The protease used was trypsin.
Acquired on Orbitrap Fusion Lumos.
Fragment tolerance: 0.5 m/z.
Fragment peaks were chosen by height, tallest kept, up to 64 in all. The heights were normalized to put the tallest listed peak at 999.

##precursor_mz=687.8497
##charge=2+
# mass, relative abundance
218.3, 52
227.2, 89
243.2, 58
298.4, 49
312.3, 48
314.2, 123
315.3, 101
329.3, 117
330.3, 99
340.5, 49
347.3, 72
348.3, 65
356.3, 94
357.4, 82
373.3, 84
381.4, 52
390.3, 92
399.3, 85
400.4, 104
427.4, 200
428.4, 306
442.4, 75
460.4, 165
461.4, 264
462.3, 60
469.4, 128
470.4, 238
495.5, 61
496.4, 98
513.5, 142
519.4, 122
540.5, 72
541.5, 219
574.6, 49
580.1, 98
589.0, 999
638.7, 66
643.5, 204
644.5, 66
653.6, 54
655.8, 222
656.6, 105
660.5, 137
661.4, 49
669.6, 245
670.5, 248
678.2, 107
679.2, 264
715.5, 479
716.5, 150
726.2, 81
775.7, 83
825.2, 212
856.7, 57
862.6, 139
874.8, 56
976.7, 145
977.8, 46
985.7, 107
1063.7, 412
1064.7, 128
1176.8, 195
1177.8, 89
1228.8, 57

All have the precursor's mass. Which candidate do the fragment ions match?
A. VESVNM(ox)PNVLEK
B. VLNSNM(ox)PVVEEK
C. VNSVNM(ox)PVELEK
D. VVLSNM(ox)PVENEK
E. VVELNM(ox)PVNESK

Best fit: D

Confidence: 99%
Peak assignments:
y10++: 589.0
y6+: 715.5
y9+: 1063.7
precursor-H2O++: 679.2
b6-NH3+: 643.5
y10+: 1176.8
y6+ iso1: 716.5
y8+: 976.7
b5+: 513.5
y7+: 862.6
b6+: 660.5
y9+ iso1: 1064.7
y4+: 519.4
b9+: 985.7
b5-NH3+: 496.4
y3+: 390.3
y10+ iso1: 1177.8
b4+: 399.3
y3-NH3+: 373.3
b6-NH3+ iso1: 644.5
y11++: 638.7
b5-H2O+: 495.5
b11+: 1228.8
b8+: 856.7
b4-H2O+: 381.4
b6+ iso1: 661.4
b3+: 312.3
y8+ iso1: 977.8